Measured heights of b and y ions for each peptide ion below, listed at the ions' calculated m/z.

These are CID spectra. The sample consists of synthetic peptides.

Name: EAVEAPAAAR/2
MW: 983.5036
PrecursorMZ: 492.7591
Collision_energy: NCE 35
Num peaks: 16
175.119 3 y1
201.087 8 b2
243.145 4 y5²⁺
246.156 7 y2
300.155 19 b3
317.193 3 y3
343.185 7 y7²⁺
388.230 2 y4
392.719 18 y8²⁺
428.238 1 y9²⁺
429.198 6 b4
485.283 100 y5
500.235 4 b5
556.320 37 y6
685.363 34 y7
784.431 6 y8

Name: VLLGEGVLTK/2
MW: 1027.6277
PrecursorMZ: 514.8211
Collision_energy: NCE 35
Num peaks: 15
213.160 36 b2
248.160 3 y2
326.244 11 b3
361.245 5 y3
383.265 3 b4
408.745 15 y8²⁺
460.313 1 y4
465.287 5 y9²⁺
646.377 6 y6
668.398 4 b7
703.398 41 y7
781.482 4 b8
816.483 100 y8
882.529 2 b9
929.567 3 y9

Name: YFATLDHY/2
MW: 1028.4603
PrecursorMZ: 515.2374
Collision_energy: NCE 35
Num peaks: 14
182.081 29 y1
311.139 43 b2
319.140 1 y2
382.176 12 b3
424.701 11 b7²⁺
433.706 1 y7²⁺
434.167 9 y3
483.224 5 b4
547.251 10 y4
596.308 3 b5
648.299 22 y5
719.336 100 y6
848.394 34 b7
866.404 7 y7

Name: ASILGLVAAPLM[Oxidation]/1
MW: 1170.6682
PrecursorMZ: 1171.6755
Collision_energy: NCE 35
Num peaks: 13
376.190 14 y3
447.227 17 y4
518.264 7 y5
555.350 2 b6
617.333 5 y6
654.419 10 b7
725.456 22 b8
730.417 1 y7
787.438 4 y8
796.493 100 b9
893.545 6 b10
900.522 5 y9
1006.630 14 b11

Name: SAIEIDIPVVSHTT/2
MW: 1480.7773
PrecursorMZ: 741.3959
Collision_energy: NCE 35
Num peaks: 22
272.160 9 b3
358.172 8 y3
401.203 12 b4
427.243 16 y8²⁺
445.204 23 y4
514.287 38 b5
541.298 1 y10²⁺
544.273 23 y5
605.819 11 y11²⁺
629.314 11 b6
631.343 7 b12²⁺
643.341 4 y6
662.361 2 y12²⁺
681.867 51 b13²⁺
697.880 6 y13²⁺
839.451 2 b8
938.519 18 b9
968.505 100 y9
1037.588 24 b10
1124.620 3 b11
1210.631 17 y11
1261.679 3 b12

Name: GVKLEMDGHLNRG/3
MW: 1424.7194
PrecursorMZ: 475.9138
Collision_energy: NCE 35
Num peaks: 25
157.097 3 b2
285.192 3 b3
298.667 16 y5²⁺
327.178 73 y6²⁺
346.183 23 y3
384.691 6 y7²⁺
387.197 4 b7²⁺
398.276 14 b4
415.707 1 b8²⁺
450.211 35 y8²⁺
459.267 45 y4
484.237 10 b9²⁺
514.733 32 y9²⁺
527.319 12 b5
540.779 6 b10²⁺
571.275 83 y10²⁺
596.326 5 y5
597.800 8 b11²⁺
635.322 100 y11²⁺
653.348 10 y6
658.359 3 b6
768.375 6 y7
773.386 23 b7
830.408 4 b8
899.415 5 y8

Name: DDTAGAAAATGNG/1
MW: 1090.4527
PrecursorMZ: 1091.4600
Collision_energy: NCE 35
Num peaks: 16
348.151 1 y4
419.188 2 y5
490.226 17 y6
531.205 2 b6
561.263 17 y7
602.242 18 b7
632.300 5 y8
673.279 61 b8
689.321 20 y9
744.316 99 b9
760.358 10 y10
845.364 100 b10
861.406 8 y11
902.385 28 b11
976.433 1 y12
1016.428 65 b12

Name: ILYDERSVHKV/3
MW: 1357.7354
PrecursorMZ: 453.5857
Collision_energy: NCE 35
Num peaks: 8
227.175 12 b2
427.746 20 y7²⁺
485.259 4 y8²⁺
505.266 4 b4
557.288 2 b9²⁺
566.791 100 y9²⁺
621.336 1 b10²⁺
623.333 16 y10²⁺

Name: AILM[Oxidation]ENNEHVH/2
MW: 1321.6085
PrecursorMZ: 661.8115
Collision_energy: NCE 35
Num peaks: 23
255.145 6 y2
298.213 6 b3
375.170 1 y6²⁺
392.204 12 y3
439.691 1 y7²⁺
445.248 8 b4
513.209 27 y8²⁺
521.247 10 y4
534.743 2 b9²⁺
569.751 100 y9²⁺
574.291 6 b5
584.277 4 b10²⁺
626.293 10 y10²⁺
635.290 16 y5
688.333 3 b6
749.333 23 y6
802.376 4 b7
878.375 35 y7
931.419 6 b8
1025.411 25 y8
1068.478 10 b9
1138.495 13 y9
1167.546 29 b10

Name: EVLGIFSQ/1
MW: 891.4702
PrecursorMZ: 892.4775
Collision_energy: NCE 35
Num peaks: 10
342.202 2 b3
381.177 63 y3
399.224 17 b4
494.261 92 y4
512.308 63 b5
551.282 31 y5
659.376 80 b6
664.366 100 y6
746.408 61 b7
763.435 2 y7

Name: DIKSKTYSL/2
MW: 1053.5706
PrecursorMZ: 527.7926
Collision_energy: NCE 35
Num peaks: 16
219.134 5 y2
229.118 3 b2
357.213 2 b3
382.197 2 y3
413.737 52 y7²⁺
418.729 1 b7²⁺
444.245 3 b4
462.245 5 b8²⁺
470.279 100 y8²⁺
483.245 1 y4
572.340 2 b5
611.340 5 y5
673.388 1 b6
698.372 39 y6
826.467 20 y7
836.451 5 b7

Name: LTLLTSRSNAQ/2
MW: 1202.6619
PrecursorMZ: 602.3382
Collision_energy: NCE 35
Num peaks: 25
215.139 6 b2
218.114 8 y2
328.223 16 b3
332.156 3 y3
393.248 2 b7²⁺
419.188 12 y4
436.764 2 b8²⁺
438.730 3 y8²⁺
441.307 20 b4
493.785 2 b9²⁺
495.272 31 y9²⁺
529.304 29 b10²⁺
542.355 13 b5
545.796 13 y10²⁺
575.290 19 y5
629.387 3 b6
662.322 42 y6
763.369 100 y7
785.488 28 b7
872.520 13 b8
876.453 35 y8
986.563 27 b9
989.537 16 y9
1057.600 84 b10
1090.585 1 y10

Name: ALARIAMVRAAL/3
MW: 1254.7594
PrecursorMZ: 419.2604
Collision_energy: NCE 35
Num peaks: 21
132.102 3 y1
185.128 13 b2
263.179 1 b5²⁺
265.176 2 y5²⁺
298.698 11 b6²⁺
330.697 7 y6²⁺
364.218 9 b7²⁺
366.215 5 y7²⁺
412.267 2 b4
430.277 5 y4
491.803 4 b9²⁺
500.808 4 y9²⁺
525.351 2 b5
527.321 6 b10²⁺
529.346 13 y5
536.326 100 y10²⁺
562.840 26 b11²⁺
592.868 6 y11²⁺
596.388 6 b6
660.386 13 y6
727.428 2 b7

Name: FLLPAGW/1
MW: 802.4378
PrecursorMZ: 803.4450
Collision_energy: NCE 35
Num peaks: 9
262.119 4 y2
333.156 2 y3
374.244 2 b3
430.208 100 y4
471.297 3 b4
542.334 8 b5
543.293 19 y5
599.355 19 b6
656.377 6 y6